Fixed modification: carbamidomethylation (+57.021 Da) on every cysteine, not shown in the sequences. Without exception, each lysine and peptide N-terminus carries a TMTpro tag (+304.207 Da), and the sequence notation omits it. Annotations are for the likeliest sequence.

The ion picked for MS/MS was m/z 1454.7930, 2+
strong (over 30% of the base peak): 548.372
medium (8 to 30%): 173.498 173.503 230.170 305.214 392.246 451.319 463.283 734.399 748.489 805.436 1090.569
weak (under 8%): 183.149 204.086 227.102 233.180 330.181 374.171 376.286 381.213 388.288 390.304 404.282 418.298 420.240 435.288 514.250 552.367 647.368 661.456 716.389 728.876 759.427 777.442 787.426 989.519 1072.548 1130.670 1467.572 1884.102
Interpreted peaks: internal PE at 227.102; cleaved tag at 305.214; internal PEF at 374.171; b1 at 392.246; a2 at 435.288; y1 at 451.319; b2 at 463.283; internal PLSTD at 514.250; y2 at 548.372; b4 at 647.368; y3 at 661.456; b5-H2O at 716.389; b5 at 734.399; y4 at 748.489; a6 at 777.442; b6-H2O at 787.426; b6 at 805.436; b8 at 989.519; b9-H2O at 1072.548; b9 at 1090.569
ID: SAPSSAPSTPLSTDAPEFLSIPK
Confidence in the match: 0.99
Mods: only the fixed ones; Mass error: -0.4 ppm; Share of listed intensity explained: 72%; Cleavages seen: 11 of 22; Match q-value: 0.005; Neutral mass: 2907.571 Da

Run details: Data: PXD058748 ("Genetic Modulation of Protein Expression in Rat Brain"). Sample source (organism): Rattus norvegicus. Sample details: material: whole brain. enzyme=trypsin. The peptide ions were fragmented by HCD; the mass spectrometer was Orbitrap Fusion.